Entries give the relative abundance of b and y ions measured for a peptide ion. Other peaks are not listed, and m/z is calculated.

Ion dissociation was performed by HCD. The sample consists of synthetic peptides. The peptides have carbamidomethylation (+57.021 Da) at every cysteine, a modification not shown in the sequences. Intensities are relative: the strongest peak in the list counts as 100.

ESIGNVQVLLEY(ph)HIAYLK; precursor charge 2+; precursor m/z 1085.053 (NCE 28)
- (147.113,10) (y1)
- (260.197,12) (y2)
- (423.260,13) (y3)
- (494.297,15) (y4)
- (600.299,11) (b6)
- (827.426,9) (b8)
- (920.474,42) (y15++)
- (977.016,25) (y16++)
- (987.470,23) (y7)
- (1116.513,32) (y8)
- (1229.597,75) (y9)
- (1342.681,100) (y10)
- (1441.749,48) (y11)
- (1569.808,26) (y12)

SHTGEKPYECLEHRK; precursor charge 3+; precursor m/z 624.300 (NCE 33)
- (147.113,11) (y1)
- (225.098,100) (b2)
- (326.146,12) (b3)
- (440.273,19) (y3)
- (450.714,5) (b8++)
- (515.235,5) (b9++)
- (569.315,13) (y4)
- (616.298,30) (y9++)
- (680.346,13) (y10++)
- (682.399,12) (y5)
- (773.378,29) (y12++)
- (823.901,84) (y13++)
- (842.430,16) (y6)
- (971.473,13) (y7)
- (1231.589,46) (y9)

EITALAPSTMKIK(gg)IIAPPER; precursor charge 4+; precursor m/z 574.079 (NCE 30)
- (175.119,7) (y1)
- (243.134,16) (b2)
- (249.637,22) (y4++)
- (285.156,2) (y5++)
- (344.182,4) (b3)
- (401.214,13) (y3)
- (415.219,7) (b4)
- (498.267,100) (y4)
- (500.281,3) (b13+++)
- (519.309,3) (y8++)
- (528.303,6) (b5)
- (565.659,75) (y14+++)
- (569.304,61) (y5)
- (575.851,2) (y9++)
- (589.338,18) (y15+++)
- (599.350,27) (b16+++)
- (639.898,9) (y10++)
- (682.388,34) (y6)
- (684.394,2) (y18+++)
- (696.393,1) (b7)
- (705.419,7) (y11++)
- (755.942,18) (y12++)
- (795.472,15) (y7)
- (799.458,27) (y13++)
- (847.985,78) (y14++)
- (883.503,18) (y15++)
- (940.045,5) (y16++)
- (1037.610,6) (y8)
- (1150.694,4) (y9)

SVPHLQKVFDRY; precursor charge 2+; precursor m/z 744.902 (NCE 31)
- (187.108,3) (b2)
- (338.182,10) (y2)
- (421.219,4) (b4)
- (453.209,1) (y3)
- (534.303,2) (b5)
- (534.795,2) (y8++)
- (600.278,5) (y4)
- (603.325,21) (y9++)
- (651.851,100) (y10++)
- (654.365,1) (b11++)
- (699.346,7) (y5)
- (701.385,1) (y11++)
- (827.441,8) (y6)
- (955.500,15) (y7)
- (1068.584,19) (y8)
- (1205.643,5) (y9)
- (1302.695,7) (y10)

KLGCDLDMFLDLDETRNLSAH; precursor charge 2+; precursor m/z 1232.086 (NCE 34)
- (156.077,100) (y1)
- (227.114,26) (y2)
- (242.186,6) (b2)
- (299.208,10) (b3)
- (314.146,26) (y3)
- (427.230,7) (y4)
- (459.238,15) (b4)
- (541.273,10) (y5)
- (574.265,70) (b5)
- (687.349,21) (b6)
- (798.422,46) (y7)
- (802.376,81) (b7)
- (927.464,67) (y8)
- (933.417,22) (b8)
- (1042.491,31) (y9)
- (1080.485,19) (b9)
- (1082.985,9) (y18++)
- (1111.496,42) (y19++)
- (1119.032,13) (b19++)
- (1154.551,21) (b20++)
- (1155.575,82) (y10)
- (1168.038,12) (y20++)
- (1193.569,18) (b10)
- (1270.602,47) (y11)
- (1308.596,23) (b11)
- (1383.686,38) (y12)
- (1530.755,13) (y13)

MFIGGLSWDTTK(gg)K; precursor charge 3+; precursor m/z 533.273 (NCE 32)
- (147.113,12) (y1)
- (279.116,53) (b2)
- (389.251,26) (y2)
- (392.200,7) (b3)
- (449.222,2) (b4)
- (490.298,25) (y3)
- (506.243,10) (b5)
- (546.788,8) (y8++)
- (591.346,63) (y4)
- (603.809,13) (y10++)
- (619.327,6) (b6)
- (660.351,12) (y11++)
- (706.359,100) (b7)
- (733.886,4) (y12++)
- (892.439,44) (b8)
- (979.484,46) (y7)
- (1092.568,8) (y8)
- (1149.590,9) (y9)
- (1206.611,26) (y10)

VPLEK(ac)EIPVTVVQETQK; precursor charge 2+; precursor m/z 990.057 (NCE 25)
- (197.128,3) (b2)
- (275.171,2) (y2)
- (310.213,1) (b3)
- (376.219,4) (y3)
- (439.255,8) (b4)
- (505.262,3) (y4)
- (609.361,12) (b5)
- (633.320,5) (y5)
- (732.389,7) (y6)
- (738.403,24) (b6)
- (802.451,1) (b14++)
- (831.457,1) (y7)
- (835.454,2) (y14++)
- (851.487,55) (b7)
- (932.505,6) (y8)
- (940.522,28) (y16++)
- (948.540,1) (b8)
- (1031.573,1) (y9)
- (1047.609,5) (b9)
- (1128.626,100) (y10)
- (1148.656,1) (b10)
- (1241.710,16) (y11)
- (1247.725,3) (b11)
- (1346.793,3) (b12)
- (1370.753,14) (y12)
- (1474.852,1) (b13)
- (1540.858,7) (y13)
- (1669.901,3) (y14)
- (1782.985,1) (y15)

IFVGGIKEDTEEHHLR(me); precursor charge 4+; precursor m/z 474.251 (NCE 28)
- (189.135,8) (y1)
- (261.160,18) (b2)
- (288.672,13) (y4++)
- (302.219,7) (y2)
- (353.193,8) (y5++)
- (436.549,5) (y10+++)
- (439.278,22) (y3)
- (468.238,12) (y7++)
- (474.271,81) (b5)
- (493.251,9) (y12+++)
- (512.258,60) (y13+++)
- (525.752,4) (y8++)
- (545.281,100) (y14+++)
- (576.336,11) (y4)
- (590.273,12) (y9++)
- (594.304,57) (y15+++)
- (595.309,5) (b11++)
- (654.321,28) (y10++)
- (705.379,5) (y5)
- (710.863,2) (y11++)
- (739.373,9) (y12++)
- (767.884,60) (y13++)
- (817.418,5) (y14++)
- (834.422,2) (y6)
- (935.469,2) (y7)
- (1050.496,2) (y8)
- (1179.539,5) (y9)

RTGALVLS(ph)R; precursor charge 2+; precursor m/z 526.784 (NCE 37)
- (175.119,34) (y1)
- (258.156,3) (b2)
- (299.687,1) (b6++)
- (315.178,2) (b3)
- (386.215,17) (b4)
- (499.299,76) (b5)
- (598.367,100) (b6)
- (711.451,13) (b7)

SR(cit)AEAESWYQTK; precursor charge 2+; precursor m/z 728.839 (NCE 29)
- (147.113,3) (y1)
- (245.124,28) (b2)
- (248.160,10) (y2)
- (316.162,21) (b3)
- (376.219,12) (y3)
- (445.204,3) (b4)
- (471.222,2) (y7++)
- (539.282,22) (y4)
- (725.362,14) (y5)
- (812.394,40) (y6)
- (941.436,40) (y7)
- (1012.473,66) (y8)
- (1141.516,44) (y9)
- (1212.553,100) (y10)